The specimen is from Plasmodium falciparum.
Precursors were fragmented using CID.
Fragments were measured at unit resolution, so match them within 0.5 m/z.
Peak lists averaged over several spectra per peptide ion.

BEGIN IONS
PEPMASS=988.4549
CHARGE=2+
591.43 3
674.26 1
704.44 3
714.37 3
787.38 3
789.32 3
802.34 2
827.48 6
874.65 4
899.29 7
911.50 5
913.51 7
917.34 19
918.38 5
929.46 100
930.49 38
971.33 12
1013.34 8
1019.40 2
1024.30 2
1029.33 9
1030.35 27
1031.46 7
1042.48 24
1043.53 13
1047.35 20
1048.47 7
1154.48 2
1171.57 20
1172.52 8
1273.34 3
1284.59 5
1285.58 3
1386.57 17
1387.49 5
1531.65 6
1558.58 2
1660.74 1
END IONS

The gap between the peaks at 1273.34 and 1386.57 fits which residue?
The difference is 113.23, which corresponds to leucine or isoleucine (L/I), residue mass 113.08.

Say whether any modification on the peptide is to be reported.
Yes - carbamidomethylation on C6.

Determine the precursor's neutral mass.
By the relation M = (m/z − 1.00728) × 2, M is 1974.895 Da.

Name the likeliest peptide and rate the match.
NNSESC(cam)IELPEIGNNTGK, very high

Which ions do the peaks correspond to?
674.26 is b6-H2O; 787.38 is b7-H2O; 911.50 is y9-H2O; 917.34 is b8-NH3; 918.38 is b8-NH3 iso1; 929.46 is y9; 930.49 is y9 iso1; 1019.40 is a9; 1029.33 is b9-H2O; 1030.35 is b9-NH3; 1031.46 is b9-NH3 iso1; 1042.48 is y10; 1043.53 is y10 iso1; 1047.35 is b9; 1048.47 is b9 iso1; 1154.48 is y11-NH3; 1171.57 is y11; 1172.52 is y11 iso1; 1273.34 is b11; 1284.59 is y12; 1285.58 is y12 iso1; 1386.57 is b12; 1387.49 is b12 iso1; 1531.65 is y14; 1660.74 is y15

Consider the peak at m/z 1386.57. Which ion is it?
m/z 1386.57 is identified as b12, representing the first 12 residues (NNSESCIELPEI), charge 1+.